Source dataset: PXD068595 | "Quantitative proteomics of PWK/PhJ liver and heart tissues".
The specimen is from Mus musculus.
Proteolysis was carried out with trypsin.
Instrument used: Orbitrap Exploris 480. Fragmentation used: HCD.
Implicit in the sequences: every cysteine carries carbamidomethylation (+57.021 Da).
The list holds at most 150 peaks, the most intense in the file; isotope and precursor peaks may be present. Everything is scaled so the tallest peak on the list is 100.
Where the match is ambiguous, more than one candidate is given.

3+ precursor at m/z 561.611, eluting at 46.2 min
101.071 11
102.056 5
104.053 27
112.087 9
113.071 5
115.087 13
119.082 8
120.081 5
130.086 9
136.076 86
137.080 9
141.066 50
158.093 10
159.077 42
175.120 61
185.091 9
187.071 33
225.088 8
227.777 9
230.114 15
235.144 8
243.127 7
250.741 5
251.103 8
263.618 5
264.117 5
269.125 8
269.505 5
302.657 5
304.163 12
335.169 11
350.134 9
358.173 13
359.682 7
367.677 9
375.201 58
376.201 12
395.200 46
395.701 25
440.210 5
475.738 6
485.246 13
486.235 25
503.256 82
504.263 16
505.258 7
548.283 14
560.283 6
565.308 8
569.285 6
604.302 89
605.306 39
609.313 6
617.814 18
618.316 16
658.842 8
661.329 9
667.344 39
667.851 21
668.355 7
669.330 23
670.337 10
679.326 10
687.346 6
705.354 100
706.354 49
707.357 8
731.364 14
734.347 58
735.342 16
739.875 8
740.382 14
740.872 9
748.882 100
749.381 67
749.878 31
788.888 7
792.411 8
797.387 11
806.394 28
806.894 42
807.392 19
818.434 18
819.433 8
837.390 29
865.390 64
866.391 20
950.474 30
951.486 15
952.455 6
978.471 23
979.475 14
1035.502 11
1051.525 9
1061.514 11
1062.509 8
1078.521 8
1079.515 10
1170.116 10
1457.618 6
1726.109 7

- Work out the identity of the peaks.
  101.071 immonium Q, 102.056 immonium E, 104.053 immonium M, 112.087 immonium R-NH3, 136.076 immonium Y, 137.080 immonium Y M+1, 158.093 y1-NH3, 159.077 a2, 175.120 y1, 187.071 b2, 230.114 int TQ, 243.127 y4-H2O++, 302.657 y5++, 304.163 y2, 350.134 b3, 358.173 y3-NH3, 367.677 b6++, 375.201 y3, 376.201 y3 M+1, 485.246 y4-H2O, 486.235 y4-NH3, 503.256 y4, 504.263 y4 M+1, 548.283 int YVRE, 604.302 y5, 605.306 y5 M+1, 617.814 y10++, 618.316 y10++ M+1, 658.842 y11-NH3++, 667.344 y11++, 667.851 y11++ M+1, 668.355 y11++ M+2, 687.346 y6-H2O, 705.354 y6, 706.354 a6, 707.357 a6 M+1, 734.347 b6, 739.875 y12-H2O++, 748.882 y12++, 749.381 y12++ M+1, 749.878 y12++ M+2, 797.387 y13-H2O++, 806.394 y13++, 806.894 y13++ M+1, 807.392 y13++ M+2, 818.434 y7, 819.433 y7 M+1, 837.390 a7, 865.390 b7, 866.391 b7 M+1, 950.474 a8, 978.471 b8, 979.475 b8 M+1, 1051.525 a9, 1061.514 b9-H2O, 1062.509 b9-H2O M+1, 1078.521 y9, 1079.515 b9

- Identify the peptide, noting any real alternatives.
  1) ADYVREMLTTQAER, secure

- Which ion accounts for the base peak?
  The m/z 705.354 peak is y6, meaning the last 6 residues (TTQAER), charge 1+.